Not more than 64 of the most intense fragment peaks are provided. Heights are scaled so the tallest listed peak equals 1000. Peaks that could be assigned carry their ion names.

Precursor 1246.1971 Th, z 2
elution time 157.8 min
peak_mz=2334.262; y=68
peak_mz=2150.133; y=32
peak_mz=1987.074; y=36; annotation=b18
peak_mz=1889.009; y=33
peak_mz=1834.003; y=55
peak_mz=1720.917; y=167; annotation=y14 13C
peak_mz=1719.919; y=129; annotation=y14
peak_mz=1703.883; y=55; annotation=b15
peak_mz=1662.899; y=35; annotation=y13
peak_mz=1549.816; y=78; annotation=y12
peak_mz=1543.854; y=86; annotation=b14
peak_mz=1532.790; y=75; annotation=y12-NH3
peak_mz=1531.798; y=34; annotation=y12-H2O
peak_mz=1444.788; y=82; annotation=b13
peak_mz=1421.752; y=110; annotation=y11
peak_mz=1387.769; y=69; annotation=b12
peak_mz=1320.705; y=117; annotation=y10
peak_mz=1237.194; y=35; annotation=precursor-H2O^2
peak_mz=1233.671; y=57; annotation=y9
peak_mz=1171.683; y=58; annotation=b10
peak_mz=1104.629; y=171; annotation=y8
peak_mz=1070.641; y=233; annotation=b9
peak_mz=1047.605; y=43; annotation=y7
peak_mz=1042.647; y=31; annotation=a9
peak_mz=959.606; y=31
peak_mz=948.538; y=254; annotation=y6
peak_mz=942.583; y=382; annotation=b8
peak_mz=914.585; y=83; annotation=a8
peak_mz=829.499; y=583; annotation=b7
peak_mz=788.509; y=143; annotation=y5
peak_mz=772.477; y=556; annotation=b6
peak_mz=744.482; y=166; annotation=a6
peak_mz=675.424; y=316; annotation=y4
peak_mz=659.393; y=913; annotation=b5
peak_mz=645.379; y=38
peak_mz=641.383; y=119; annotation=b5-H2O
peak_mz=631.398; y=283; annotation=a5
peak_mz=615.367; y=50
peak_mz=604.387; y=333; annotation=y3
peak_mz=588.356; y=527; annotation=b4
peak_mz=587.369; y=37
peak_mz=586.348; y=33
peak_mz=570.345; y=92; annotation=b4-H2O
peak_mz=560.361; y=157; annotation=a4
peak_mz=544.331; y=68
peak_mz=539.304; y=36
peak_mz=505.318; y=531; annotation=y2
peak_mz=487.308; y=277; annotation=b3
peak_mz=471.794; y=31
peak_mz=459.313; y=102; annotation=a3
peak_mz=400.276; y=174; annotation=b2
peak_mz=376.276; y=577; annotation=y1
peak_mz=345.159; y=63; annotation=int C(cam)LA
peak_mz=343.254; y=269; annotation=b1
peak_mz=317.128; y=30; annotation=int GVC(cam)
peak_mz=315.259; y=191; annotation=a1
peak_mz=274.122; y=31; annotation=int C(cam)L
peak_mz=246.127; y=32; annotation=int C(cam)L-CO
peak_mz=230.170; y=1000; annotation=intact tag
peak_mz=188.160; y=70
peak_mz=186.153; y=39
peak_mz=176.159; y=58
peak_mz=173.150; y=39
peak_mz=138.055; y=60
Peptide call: (tmt)-LGSTAIGIQTSEGVC(cam)LAVEK(tmt) (confidence 0.99)
Mods: a TMT 6/10/11-plex tag on the N-terminus, carbamidomethylation on C15 and a TMT 6/10/11-plex tag on K20 | Chemical formula: C102[13C]8H189N25[15N]2O35S | Precursor error: +1.1 ppm | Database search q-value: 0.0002 | Species: Homo sapiens | Precursor neutral mass: 2490.380 Da

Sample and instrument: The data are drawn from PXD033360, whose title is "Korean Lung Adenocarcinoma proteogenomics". The sample is from Homo sapiens. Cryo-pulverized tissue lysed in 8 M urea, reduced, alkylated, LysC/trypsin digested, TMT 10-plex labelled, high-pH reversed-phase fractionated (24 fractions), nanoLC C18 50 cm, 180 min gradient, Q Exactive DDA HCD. Recorded for this sample: material: lung tissue; clinical group: never-smoker lung adenocarcinoma without EGFR or ALK alteration; extract: tryptic peptides, high-pH reversed-phase fraction, global proteome; fraction: 3. Protein digestion was performed with trypsin. Fragmentation by HCD; spectra measured on Q Exactive.